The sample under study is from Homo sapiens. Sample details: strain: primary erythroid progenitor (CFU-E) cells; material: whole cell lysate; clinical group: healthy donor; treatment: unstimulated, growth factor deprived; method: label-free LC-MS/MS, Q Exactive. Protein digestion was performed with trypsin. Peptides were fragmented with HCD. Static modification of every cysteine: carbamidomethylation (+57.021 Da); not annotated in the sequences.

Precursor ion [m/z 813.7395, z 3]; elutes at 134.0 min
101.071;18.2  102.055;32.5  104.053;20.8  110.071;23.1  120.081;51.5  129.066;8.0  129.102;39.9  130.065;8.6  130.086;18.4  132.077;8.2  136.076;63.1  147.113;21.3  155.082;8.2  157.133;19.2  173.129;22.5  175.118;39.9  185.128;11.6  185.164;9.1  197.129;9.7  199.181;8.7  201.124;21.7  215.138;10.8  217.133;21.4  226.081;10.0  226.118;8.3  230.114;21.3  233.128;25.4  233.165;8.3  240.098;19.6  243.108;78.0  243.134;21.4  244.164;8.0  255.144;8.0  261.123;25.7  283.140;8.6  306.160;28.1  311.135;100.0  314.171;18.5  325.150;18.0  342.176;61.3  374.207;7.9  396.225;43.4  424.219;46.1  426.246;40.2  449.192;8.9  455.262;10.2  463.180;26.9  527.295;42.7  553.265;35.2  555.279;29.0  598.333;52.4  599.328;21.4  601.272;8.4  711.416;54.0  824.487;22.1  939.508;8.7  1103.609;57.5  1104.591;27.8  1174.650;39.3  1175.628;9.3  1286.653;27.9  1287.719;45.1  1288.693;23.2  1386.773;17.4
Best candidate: (pyro)-QQAIELTQEEPYSDIIATPGPR
Confidence: very high
Modified residues: cyclisation to pyroglutamate on the N-terminus
Elemental formula: C107H167N27O38
Calculated mass: 2438.1965 Da
Mass error: +0.1 ppm
Intensity explained: 42%
Bonds covered: 12 of 21
Protein match: Double-strand-break repair protein rad21 homolog (RAD21, O60216)
Residues: 606-627
Precursor neutral mass: 2438.197 Da
Annotation: 101.07 imm. Q; 102.06 imm. E; 136.08 imm. Y; 175.12 y1; 240.10 b2; 255.14 y2-NH3; 283.14 a3; 311.14 b3; 314.17 AIE internal; 396.23 a4; 424.22 b4; 426.25 y4; 463.18 PYSD internal; 527.30 y5; 553.27 b5; 598.33 y6; 711.42 y7; 824.49 y8; 939.51 y9; 1286.65 y12